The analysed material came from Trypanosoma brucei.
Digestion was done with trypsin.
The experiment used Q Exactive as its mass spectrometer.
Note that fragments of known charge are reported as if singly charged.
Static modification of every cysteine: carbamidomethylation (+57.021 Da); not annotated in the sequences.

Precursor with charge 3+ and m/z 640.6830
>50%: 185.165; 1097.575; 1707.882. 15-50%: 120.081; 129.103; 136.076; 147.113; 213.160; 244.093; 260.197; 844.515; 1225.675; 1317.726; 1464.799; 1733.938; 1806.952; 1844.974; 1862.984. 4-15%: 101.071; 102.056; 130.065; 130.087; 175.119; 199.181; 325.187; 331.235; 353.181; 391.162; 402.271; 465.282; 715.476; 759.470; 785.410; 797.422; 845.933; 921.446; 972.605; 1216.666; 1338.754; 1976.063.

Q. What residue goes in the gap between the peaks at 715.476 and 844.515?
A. Taking the difference yields 129.039, in agreement with glutamate (E), residue mass 129.043.

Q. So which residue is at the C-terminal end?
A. Lysine, i.e. K.

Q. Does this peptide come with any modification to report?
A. No.

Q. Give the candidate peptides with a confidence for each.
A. LVNEFTDEKESLLAALK
Match confidence: secure

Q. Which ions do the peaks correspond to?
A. 102.056 = imm E | 120.081 = imm F | 129.103 = y1-H2O | 130.087 = y1-NH3 | 147.113 = y1 | 185.165 = a2 | 213.160 = b2 | 244.093 = int NE | 260.197 = y2 | 331.235 = y3 | 391.162 = int NEF | 402.271 = y4 | 715.476 = y7 | 797.422 = y14++ | 844.515 = y8 | 845.933 = y15-NH3++ | 972.605 = y9 | 1317.726 = y12 | 1464.799 = y13 | 1707.882 = y15 | 1806.952 = y16

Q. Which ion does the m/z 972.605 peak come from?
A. m/z 972.605 represents y9, namely the last 9 residues (KESLLAALK), charge 1+.